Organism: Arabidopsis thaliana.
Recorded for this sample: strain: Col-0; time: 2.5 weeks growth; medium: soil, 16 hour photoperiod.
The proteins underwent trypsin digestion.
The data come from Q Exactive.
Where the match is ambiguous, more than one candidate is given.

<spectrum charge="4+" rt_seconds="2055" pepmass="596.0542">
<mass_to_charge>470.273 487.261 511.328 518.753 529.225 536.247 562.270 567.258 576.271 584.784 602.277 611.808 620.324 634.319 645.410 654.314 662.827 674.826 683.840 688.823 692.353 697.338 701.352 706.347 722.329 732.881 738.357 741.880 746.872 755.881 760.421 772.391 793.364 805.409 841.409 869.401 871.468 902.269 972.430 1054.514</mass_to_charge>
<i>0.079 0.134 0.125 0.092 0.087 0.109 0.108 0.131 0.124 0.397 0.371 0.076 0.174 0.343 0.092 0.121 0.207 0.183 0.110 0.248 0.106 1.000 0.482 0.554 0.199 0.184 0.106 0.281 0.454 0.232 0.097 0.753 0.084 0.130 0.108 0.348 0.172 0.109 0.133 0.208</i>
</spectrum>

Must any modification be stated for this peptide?
Yes, as follows: carbamidomethylation on K7.

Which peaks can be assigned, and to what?
487.26 -> y(4), 518.75 -> b(7)-H2O 2+, 536.25 -> b(4), 576.27 -> b(8)-NH3 2+, 584.78 -> b(8) 2+, 602.28 -> y(5), 634.32 -> b(9) 2+, 654.31 -> b(10)-NH3 2+, 662.83 -> b(10) 2+, 697.34 -> b(11)-H2O 2+, 701.35 -> y(6), 706.35 -> b(11) 2+, 722.33 -> b(5), 746.87 -> b(12)-H2O 2+, 755.88 -> b(12) 2+, 772.39 -> y(7), 805.41 -> b(13) 2+, 841.41 -> a(6), 869.40 -> b(6), 871.47 -> y(8), 1054.51 -> b(7)

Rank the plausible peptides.
RESYWFK(cam)NVGSVVAVDQDPK [90%]